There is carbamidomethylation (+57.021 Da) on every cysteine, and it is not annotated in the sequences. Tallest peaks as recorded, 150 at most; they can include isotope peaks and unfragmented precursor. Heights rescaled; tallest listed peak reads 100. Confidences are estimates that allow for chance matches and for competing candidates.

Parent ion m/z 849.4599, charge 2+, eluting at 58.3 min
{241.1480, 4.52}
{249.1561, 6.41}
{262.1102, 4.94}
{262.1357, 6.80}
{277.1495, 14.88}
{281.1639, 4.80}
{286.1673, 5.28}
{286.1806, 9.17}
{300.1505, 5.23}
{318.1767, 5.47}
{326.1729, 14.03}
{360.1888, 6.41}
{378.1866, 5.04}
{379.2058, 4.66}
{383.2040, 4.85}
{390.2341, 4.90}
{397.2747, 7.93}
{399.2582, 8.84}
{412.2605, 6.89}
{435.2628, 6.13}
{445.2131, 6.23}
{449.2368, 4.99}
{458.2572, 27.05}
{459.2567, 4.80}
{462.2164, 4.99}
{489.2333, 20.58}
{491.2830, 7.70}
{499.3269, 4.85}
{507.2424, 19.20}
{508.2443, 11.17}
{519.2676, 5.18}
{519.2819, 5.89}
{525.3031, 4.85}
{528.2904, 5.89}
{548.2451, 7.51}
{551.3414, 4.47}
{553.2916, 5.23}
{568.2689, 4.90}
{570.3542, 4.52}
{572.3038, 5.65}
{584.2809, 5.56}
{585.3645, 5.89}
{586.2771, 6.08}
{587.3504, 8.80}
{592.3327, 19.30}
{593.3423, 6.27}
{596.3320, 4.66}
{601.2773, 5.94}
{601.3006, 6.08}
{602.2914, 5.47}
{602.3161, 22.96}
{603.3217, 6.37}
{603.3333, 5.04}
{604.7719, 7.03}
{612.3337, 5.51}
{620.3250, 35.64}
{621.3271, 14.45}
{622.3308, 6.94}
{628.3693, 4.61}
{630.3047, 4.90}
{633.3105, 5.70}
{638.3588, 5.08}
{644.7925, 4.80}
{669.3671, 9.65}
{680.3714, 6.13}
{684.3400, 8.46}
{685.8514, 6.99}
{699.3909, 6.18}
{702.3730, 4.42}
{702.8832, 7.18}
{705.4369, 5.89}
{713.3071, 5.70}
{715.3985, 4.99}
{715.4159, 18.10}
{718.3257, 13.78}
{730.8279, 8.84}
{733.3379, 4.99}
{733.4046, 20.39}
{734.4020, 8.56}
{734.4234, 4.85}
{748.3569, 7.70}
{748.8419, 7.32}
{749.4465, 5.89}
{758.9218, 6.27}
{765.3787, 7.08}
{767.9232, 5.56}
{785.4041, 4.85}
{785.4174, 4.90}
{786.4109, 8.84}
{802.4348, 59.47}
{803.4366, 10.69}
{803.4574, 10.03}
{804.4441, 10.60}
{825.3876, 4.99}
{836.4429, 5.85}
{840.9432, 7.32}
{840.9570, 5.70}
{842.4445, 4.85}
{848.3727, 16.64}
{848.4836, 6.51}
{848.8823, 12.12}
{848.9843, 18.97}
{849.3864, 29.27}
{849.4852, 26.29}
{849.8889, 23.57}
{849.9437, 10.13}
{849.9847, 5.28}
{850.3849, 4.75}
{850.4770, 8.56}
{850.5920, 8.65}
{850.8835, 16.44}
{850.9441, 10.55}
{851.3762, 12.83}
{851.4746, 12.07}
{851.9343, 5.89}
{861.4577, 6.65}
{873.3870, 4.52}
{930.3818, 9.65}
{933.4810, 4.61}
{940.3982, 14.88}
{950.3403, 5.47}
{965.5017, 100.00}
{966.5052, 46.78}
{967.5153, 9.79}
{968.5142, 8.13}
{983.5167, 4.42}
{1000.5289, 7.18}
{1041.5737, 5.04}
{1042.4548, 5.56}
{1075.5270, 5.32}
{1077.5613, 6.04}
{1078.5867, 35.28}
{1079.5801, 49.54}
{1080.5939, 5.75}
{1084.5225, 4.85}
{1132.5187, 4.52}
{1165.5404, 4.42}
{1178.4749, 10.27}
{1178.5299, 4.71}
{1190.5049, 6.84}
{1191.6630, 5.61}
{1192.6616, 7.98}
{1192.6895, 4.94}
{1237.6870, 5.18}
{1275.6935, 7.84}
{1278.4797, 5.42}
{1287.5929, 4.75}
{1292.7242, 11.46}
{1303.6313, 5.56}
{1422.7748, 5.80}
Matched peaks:
  587.35 y5
  715.42 y6 +Q
  802.43 y7 +S
  965.50 y8 +Y
  1078.59 y9 +L
  1191.66 y10 +L
  596.33 y10++
  1292.72 y11 +T
  767.92 y13++ +LE
  277.15 b2 +YL
  507.24 b4 +ET
  620.33 b5 +L
  733.40 b6 +L
  983.52 b8 +YS
  785.42 y7-NH3
  1275.69 y11-NH3
  638.36 y11-NH3++
  702.37 y12-H2O++
  702.88 y12-NH3++
  758.92 y13-H2O++
  489.23 b4-H2O
  602.32 b5-H2O
  715.40 b6-H2O
  249.16 a2
  592.33 a5
  840.94 precursor-NH3++
  390.23 int. LLY
  491.28 int. TLLY
  508.24 b4 M+1
  603.32 b5-H2O M+1
  621.33 b5 M+1
  622.33 b5 M+2
  734.40 b6 M+1
  803.44 y7 M+1
  804.44 y7 M+2
  966.51 y8 M+1
  967.52 y8 M+2
  968.51 y8 M+3
  1192.66 y10 M+1
Best match: YLETLLYSQQQLAK
Confidence in the match: very strong, 99%
Modifications: none | Calculated monoisotopic mass: 1696.9036 Da | Matched intensity: 41% | Organism: Homo sapiens | Observed mass: 1696.905 Da | Stretches of unproven order: Q10-K14

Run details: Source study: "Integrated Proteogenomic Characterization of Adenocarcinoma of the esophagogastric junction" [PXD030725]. The sample analysed here came from Homo sapiens. Experimental condition: material: esophagogastric junction tissue. The sample was digested using trypsin. Acquired on autoflex.